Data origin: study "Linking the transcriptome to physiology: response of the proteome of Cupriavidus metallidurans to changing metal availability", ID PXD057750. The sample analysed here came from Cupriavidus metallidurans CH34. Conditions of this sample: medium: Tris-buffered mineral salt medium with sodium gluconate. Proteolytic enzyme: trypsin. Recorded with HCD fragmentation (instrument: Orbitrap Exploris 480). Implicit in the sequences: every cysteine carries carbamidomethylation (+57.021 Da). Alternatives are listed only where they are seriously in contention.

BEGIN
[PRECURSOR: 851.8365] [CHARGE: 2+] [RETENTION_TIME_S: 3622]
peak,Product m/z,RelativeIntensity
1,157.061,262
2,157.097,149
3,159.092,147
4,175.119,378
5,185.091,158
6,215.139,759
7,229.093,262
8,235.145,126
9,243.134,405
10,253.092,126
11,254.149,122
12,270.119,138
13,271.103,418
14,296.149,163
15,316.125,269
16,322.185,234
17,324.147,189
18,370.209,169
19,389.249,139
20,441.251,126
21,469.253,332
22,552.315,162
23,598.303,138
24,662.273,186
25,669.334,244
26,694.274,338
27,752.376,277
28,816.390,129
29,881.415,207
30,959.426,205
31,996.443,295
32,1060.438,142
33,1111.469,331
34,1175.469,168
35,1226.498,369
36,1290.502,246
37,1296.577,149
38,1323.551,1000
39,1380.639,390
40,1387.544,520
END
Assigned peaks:
m/z 175.12: y1
m/z 322.19: y2
m/z 469.25: y3
m/z 598.30: y4
m/z 669.33: y5
m/z 1060.44: y8
m/z 1175.47: y9
m/z 1290.50: y10
m/z 1387.54: y11
m/z 694.27: y11++
m/z 229.09: b3
m/z 316.13: b4
m/z 752.38: y6-CH4SO
m/z 881.42: y7-CH4SO
m/z 996.44: y8-CH4SO
m/z 1111.47: y9-CH4SO
m/z 1226.50: y10-CH4SO
m/z 1323.55: y11-CH4SO
m/z 662.27: y11-CH4SO++
Interpretation: GGNSPDDDEM[Oxidation]AEFFR
Assignment confidence: very strong, 99%
Formula: C70H99N19O29S; Calculated monoisotopic mass: 1701.6577 Da; Precursor error: +0.5 ppm; Intensity explained: 56%; Bond coverage: 10 of 14; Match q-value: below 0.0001; Protein match: Probable periplasmic serine endoprotease DegP-like (mucD, Q1LKM7); Location: 66-80; Species: Cupriavidus metallidurans; Order not shown by the fragments: G1-N3, D8-M10